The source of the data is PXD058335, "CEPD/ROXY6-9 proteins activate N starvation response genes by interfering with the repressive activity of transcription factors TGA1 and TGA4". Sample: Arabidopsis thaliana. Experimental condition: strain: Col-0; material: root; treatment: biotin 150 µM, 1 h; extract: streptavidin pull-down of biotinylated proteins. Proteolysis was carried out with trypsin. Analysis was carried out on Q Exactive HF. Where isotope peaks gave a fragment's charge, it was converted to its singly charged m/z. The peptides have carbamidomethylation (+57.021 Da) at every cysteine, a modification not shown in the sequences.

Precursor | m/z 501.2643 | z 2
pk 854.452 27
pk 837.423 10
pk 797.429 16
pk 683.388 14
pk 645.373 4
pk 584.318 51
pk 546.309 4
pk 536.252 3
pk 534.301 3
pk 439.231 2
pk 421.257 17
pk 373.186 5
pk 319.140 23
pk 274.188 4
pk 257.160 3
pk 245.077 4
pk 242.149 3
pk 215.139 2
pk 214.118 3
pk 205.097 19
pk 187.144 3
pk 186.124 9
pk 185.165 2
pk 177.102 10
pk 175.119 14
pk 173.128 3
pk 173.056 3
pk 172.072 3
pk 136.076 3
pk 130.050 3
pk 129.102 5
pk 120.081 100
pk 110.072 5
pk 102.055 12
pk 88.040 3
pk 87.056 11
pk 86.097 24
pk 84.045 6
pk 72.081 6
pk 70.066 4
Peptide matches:
1. FGNVYFVR, very strong, 99%
Chemical formula: C49H68N12O11
Monoisotopic mass: 1000.5131 Da
Error: +1.0 ppm
Bond coverage: 7 of 7
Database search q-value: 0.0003
Ion assignments:
y1	175.119
y2	274.188
y3	421.257
y4	584.318
y5	683.388
y6	797.429
y7	854.452
b2	205.097
b3	319.140
y2-NH3	257.160
y7-NH3	837.423
a2	177.102
internal GN	172.072
internal NV-CO	186.124
internal NV	214.118
imm. V	72.081
imm. N	87.056
imm. F	120.081
imm. Y	136.076